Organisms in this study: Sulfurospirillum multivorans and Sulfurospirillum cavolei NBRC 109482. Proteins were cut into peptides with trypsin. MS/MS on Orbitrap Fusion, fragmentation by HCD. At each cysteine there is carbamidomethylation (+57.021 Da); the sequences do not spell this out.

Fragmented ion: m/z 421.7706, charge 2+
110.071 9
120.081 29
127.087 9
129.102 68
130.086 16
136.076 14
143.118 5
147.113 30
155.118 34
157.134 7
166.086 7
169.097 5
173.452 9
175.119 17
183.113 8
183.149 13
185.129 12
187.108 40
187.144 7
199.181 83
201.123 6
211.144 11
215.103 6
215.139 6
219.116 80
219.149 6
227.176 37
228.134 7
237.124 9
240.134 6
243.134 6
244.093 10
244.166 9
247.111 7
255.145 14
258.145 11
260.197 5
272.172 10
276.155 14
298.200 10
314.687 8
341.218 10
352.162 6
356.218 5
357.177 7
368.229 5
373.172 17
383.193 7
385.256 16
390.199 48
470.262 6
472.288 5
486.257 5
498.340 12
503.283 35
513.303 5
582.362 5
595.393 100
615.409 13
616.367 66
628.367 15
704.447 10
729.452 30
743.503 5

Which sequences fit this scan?
ILIINEK
Assignment confidence: 99%

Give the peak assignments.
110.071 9 ?
120.081 29 ?
127.087 9 ?
129.102 68 y1-H2O
130.086 16 y1-NH3
136.076 14 ?
143.118 5 ?
147.113 30 y1
155.118 34 ?
157.134 7 ?
166.086 7 ?
169.097 5 ?
173.452 9 ?
175.119 17 ?
183.113 8 ?
183.149 13 ?
185.129 12 ?
187.108 40 ?
187.144 7 ?
199.181 83 a2
201.123 6 ?
211.144 11 ?
215.103 6 ?
215.139 6 ?
219.116 80 ?
219.149 6 ?
227.176 37 b2
228.134 7 ?
237.124 9 ?
240.134 6 ?
243.134 6 ?
244.093 10 ?
244.166 9 ?
247.111 7 ?
255.145 14 ?
258.145 11 y2-H2O
260.197 5 ?
272.172 10 ?
276.155 14 y2
298.200 10 ?
314.687 8 ?
341.218 10 int IIN
352.162 6 ?
356.218 5 ?
357.177 7 int INE
368.229 5 ?
373.172 17 y3-NH3
383.193 7 ?
385.256 16 ?
390.199 48 y3
470.262 6 int IINE
472.288 5 ?
486.257 5 y4-NH3
498.340 12 ?
503.283 35 y4
513.303 5 ?
582.362 5 ?
595.393 100 ?
615.409 13 ?
616.367 66 y5
628.367 15 ?
704.447 10 ?
729.452 30 y6
743.503 5 ?

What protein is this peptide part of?
histidine kinase (SMUL_0783, A0AA86AJX1, Sulfurospirillum multivorans), residues 160 to 166.

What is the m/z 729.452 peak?
The ion at m/z 729.452 is y6, corresponding to the last 6 residues (LIINEK), charge 1+.

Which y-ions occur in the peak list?
y1, y2, y3, y4, y5 and y6.